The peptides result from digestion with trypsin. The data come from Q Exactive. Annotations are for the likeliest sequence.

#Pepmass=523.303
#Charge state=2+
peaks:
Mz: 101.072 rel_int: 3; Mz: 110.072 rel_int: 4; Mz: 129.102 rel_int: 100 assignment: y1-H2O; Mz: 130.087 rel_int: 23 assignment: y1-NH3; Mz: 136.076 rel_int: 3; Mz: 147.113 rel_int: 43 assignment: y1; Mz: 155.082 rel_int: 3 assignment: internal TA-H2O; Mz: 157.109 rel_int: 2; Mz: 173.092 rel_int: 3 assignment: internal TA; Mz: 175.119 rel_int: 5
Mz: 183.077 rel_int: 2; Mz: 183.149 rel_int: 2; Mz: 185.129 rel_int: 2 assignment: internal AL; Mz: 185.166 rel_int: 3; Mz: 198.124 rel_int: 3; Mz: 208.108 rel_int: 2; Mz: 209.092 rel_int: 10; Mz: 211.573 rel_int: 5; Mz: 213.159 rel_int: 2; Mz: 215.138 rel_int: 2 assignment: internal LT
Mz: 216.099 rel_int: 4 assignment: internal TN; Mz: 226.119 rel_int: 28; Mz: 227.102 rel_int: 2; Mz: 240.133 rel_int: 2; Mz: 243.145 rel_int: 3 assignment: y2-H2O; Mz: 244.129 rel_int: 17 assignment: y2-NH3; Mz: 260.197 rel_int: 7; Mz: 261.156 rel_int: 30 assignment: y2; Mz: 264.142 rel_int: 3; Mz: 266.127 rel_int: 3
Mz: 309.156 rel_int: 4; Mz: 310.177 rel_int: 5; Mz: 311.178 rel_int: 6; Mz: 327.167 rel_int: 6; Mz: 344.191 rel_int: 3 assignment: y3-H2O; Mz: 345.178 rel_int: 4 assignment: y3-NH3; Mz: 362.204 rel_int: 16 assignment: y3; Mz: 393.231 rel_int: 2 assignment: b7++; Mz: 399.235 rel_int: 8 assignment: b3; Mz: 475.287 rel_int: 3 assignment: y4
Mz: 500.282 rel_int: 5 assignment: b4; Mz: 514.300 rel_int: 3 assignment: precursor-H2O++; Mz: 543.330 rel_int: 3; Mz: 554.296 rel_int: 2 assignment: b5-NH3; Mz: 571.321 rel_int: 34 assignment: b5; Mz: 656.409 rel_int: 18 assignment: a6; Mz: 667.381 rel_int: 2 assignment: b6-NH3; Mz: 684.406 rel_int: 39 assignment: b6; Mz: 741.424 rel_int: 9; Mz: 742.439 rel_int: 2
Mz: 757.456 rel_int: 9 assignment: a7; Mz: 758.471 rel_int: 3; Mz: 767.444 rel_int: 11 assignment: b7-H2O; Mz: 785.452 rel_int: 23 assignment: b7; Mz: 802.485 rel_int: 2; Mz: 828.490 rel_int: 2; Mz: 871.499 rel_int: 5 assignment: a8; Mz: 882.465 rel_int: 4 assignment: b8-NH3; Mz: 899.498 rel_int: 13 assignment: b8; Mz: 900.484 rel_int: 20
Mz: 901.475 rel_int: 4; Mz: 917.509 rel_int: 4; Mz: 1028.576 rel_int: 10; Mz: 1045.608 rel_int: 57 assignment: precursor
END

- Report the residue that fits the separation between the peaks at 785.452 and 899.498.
  A gap of 114.046 fits asparagine (N), residue mass 114.043.

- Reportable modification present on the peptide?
  Negative.

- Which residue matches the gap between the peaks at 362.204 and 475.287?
  A residue mass of 113.084, that of leucine or isoleucine (L/I), matches the observed gap of 113.083.

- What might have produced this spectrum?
  RLETALTNK - very high

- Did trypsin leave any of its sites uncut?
  Cleavage did not occur after R1; the total is 1.

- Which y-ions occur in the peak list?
  y1, y2, y3 and y4.

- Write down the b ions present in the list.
  b3, b4, b5, b6, b7 and b8.

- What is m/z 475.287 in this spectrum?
  That's y4 at m/z 475.287, in other words the last 4 residues (LTNK), charge 1+.